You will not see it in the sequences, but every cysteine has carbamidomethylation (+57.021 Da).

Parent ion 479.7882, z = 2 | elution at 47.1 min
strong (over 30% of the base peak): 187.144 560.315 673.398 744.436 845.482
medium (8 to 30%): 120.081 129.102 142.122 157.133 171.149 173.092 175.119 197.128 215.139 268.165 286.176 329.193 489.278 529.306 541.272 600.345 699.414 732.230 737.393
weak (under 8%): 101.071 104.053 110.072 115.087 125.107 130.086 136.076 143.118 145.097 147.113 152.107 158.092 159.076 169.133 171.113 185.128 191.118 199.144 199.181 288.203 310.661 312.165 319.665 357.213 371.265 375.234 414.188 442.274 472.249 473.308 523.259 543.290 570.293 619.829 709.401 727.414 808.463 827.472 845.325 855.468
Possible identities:
1. ITALANSIR (0.99)
Molecular formula: C41H75N13O13
Calculated monoisotopic mass: 957.5607 Da
Intensity explained: 67%
Bonds covered: 8 of 8
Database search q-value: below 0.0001
Neutral mass: 957.562 Da
Stretches of unproven order: none
Peak labels: 175.119 (y1); 288.203 (y2); 375.234 (y3); 489.278 (y4); 560.315 (y5); 673.398 (y6); 744.436 (y7); 845.482 (y8); 215.139 (b2); 286.176 (b3); 158.092 (y1-NH3); 472.249 (y4-NH3); 543.290 (y5-NH3); 727.414 (y7-NH3); 827.472 (y8-H2O); 197.128 (b2-H2O); 268.165 (b3-H2O); 187.144 (a2); 145.097 (int TA-CO); 157.133 (int AL-CO); 173.092 (int TA); 185.128 (int AL); 357.213 (int TALA)
Probably co-isolated: RPAESPVVASIGPR [z=3] - 329.193 (y3); 442.274 (y4); 529.306 (y5); 541.272 (b5); 600.345 (y6); 699.414 (y7); 737.393 (b7)

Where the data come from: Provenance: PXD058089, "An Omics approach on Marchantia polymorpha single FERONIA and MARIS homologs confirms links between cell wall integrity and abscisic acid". The sample was sourced from Marchantia polymorpha. Conditions of this sample: run type: fraction series; material: thallus with rhizoids; pooled conditions: Tak-1, Tak-2, Mpfer-1, Mpmri-1; extract: strong cation exchange fractionation; fraction: SCX fraction 8. Proteins were proteolysed with trypsin. Acquired on Q Exactive Plus with HCD.